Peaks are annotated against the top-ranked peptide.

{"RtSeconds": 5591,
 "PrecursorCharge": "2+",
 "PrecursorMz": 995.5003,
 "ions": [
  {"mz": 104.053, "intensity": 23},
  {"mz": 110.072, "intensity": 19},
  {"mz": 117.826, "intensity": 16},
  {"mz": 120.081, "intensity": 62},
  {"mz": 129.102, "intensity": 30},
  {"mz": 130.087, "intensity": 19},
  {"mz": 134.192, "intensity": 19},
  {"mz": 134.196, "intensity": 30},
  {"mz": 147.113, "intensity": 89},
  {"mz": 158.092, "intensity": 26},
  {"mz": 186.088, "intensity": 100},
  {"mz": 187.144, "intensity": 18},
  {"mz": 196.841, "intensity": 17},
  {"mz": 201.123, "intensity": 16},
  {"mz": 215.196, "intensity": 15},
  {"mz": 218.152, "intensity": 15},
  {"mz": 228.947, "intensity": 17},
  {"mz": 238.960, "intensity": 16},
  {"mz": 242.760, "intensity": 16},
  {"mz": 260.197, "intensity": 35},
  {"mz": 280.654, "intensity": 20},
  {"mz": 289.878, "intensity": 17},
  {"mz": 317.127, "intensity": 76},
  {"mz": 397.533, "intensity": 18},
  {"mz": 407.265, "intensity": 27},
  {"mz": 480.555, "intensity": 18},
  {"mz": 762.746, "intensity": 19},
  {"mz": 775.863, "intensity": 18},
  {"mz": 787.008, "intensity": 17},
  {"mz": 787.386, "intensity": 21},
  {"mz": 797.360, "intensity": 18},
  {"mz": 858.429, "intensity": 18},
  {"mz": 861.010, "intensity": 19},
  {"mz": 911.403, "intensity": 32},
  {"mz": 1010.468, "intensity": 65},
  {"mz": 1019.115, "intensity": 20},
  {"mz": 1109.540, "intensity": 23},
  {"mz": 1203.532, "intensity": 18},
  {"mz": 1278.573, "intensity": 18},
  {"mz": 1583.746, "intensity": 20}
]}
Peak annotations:
m/z 104.053: imm M
m/z 110.072: imm H
m/z 120.081: imm F
m/z 129.102: y1-H2O
m/z 130.087: y1-NH3
m/z 147.113: y1
m/z 158.092: a2
m/z 186.088: b2
m/z 260.197: y2
m/z 317.127: b3
m/z 407.265: y3
m/z 797.360: b7
m/z 911.403: b8
m/z 1010.468: b9
m/z 1109.540: b10
Best match: [+57.0215]-GAMLTHENVVSNMAAFLK (prob. 75%); or another sequence or form (prob. 25%)

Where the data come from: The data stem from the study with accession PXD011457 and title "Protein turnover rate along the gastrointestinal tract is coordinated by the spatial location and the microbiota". Sampled organism(s): Mus musculus. Sample conditions: fraction: SAX fraction pH 3. The peptides come from proteins digested with trypsin. Fragmentation by HCD.